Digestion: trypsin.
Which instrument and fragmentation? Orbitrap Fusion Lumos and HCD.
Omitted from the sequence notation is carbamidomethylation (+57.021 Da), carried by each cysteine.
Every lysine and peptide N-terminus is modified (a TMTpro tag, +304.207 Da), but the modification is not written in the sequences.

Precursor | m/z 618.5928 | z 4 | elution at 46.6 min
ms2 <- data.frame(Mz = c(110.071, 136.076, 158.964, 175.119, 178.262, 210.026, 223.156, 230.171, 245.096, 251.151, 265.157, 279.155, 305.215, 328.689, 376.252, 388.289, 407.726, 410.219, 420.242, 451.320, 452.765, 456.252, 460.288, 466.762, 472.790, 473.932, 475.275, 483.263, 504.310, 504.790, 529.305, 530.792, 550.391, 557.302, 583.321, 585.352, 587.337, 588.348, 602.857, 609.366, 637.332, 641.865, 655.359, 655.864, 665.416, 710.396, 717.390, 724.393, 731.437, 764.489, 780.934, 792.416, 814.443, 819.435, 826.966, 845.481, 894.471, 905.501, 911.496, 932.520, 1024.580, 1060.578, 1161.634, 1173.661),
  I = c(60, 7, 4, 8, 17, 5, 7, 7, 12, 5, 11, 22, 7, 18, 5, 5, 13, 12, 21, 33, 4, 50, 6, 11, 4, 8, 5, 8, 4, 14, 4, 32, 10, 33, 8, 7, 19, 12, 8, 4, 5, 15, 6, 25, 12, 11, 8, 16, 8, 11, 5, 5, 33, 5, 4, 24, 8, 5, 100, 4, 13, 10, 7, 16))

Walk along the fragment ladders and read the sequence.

From precursor m/z 618.5928 and charge 4+, the neutral mass comes to 2470.342 Da.

The y ladder begins at 19.018 (water plus a proton) and is read from the C-terminus:
y1 175.119: +156.101 = R
y(n) 460.288: +285.169 = an unread stretch
y(n) 588.348: +128.060 = Q
y(n) 717.390: +129.042 = E
y(n) 814.443: +97.053 = P
y(n) 911.496: +97.053 = P
y(n) 1024.580: +113.084 = L/I
y(n) 1161.634: +137.054 = H
Spacing between the final y ion and MH+: 1309.72 = an unread stretch

Start at 1.007 (a proton) and follow the b series from the N-terminus:
b1 420.242: +419.235 = D with the terminal +304.21
b2 557.302: +137.060 = H
b4 819.435: +262.133 = possibly V + Y
b5 932.520: +113.085 = L/I
b6 1060.578: +128.058 = Q
b7 1173.661: +113.083 = L/I

Between the cleavages of b 1173.661 and y 1161.634, by the precursor mass: 137.06 = H

Sequence with mass gaps: DH<gap 262.133>LQLHHLPPEQ<gap 285.169>R. Leu and Ile weigh the same, so both are written L.

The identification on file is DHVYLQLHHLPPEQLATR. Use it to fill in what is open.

262.133 = VY (calculated 262.132)
285.169 = LAT (calculated 285.169)
Total: 2470.341 Da calculated, 2470.342 Da from the precursor.

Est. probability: 0.99
Assignments: 175.119 = y1, 460.288 = y4, 588.348 = y5, 717.390 = y6, 814.443 = y7, 407.726 = y7++, 911.496 = y8, 456.252 = y8++, 1024.580 = y9, 1161.634 = y10, 826.966 = y14++, 420.242 = b1, 557.302 = b2, 279.155 = b2++, 328.689 = b3++, 819.435 = b4, 410.219 = b4++, 932.520 = b5, 466.762 = b5++, 1060.578 = b6, 530.792 = b6++, 1173.661 = b7, 587.337 = b7++, 655.864 = b8++, 724.393 = b9++, 483.263 = b9+++, 780.934 = b10++, 894.471 = y8-NH3, 529.305 = a2, 223.156 = LH-CO internal, 251.151 = LH internal, 110.071 = H immonium, 136.076 = Y immonium, 305.215 = cleaved tag